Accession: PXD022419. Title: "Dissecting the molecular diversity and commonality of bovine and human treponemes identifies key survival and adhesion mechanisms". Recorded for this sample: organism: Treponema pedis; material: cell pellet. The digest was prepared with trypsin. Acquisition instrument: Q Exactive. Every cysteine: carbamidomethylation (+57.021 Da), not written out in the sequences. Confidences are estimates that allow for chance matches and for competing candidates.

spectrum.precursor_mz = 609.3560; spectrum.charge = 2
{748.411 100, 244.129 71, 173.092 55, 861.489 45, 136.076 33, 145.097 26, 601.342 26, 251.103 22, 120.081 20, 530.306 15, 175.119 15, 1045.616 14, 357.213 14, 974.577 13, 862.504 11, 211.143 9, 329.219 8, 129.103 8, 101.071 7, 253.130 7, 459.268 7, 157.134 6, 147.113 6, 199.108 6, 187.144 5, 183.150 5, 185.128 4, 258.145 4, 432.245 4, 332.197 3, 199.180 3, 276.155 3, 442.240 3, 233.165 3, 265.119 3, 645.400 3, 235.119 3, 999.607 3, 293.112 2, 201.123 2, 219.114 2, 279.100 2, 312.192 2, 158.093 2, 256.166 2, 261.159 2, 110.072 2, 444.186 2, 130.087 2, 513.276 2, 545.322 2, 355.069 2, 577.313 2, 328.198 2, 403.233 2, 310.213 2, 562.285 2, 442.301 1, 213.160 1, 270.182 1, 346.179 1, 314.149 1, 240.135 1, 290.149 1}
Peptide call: TAALIFAANGIR
Estimated confidence: 99%
Modifications: none
Molecular formula: C55H92N16O15
Theoretical neutral mass: 1216.6928 Da
Precursor error: +3.8 ppm
Backbone bonds with an ion: 8 of 11
Explained peaks: imm F (120.08), a2+ (145.10), internal AL-CO (157.13), y1-NH3+ (158.09), b2+ (173.09), y1+ (175.12), internal AL (185.13), internal FA (219.11), internal IF-CO (233.17), b3+ (244.13), internal AAL (256.17), internal IF (261.16), internal FAA (290.15), y3-NH3+ (328.20), a4+ (329.22), internal IFA (332.20), b4+ (357.21), internal IFAA (403.23), y4-NH3+ (442.24), y4+ (459.27), y5-NH3+ (513.28), y5+ (530.31), y6+ (601.34), y7+ (748.41), y8+ (861.49), y9+ (974.58), y10+ (1045.62)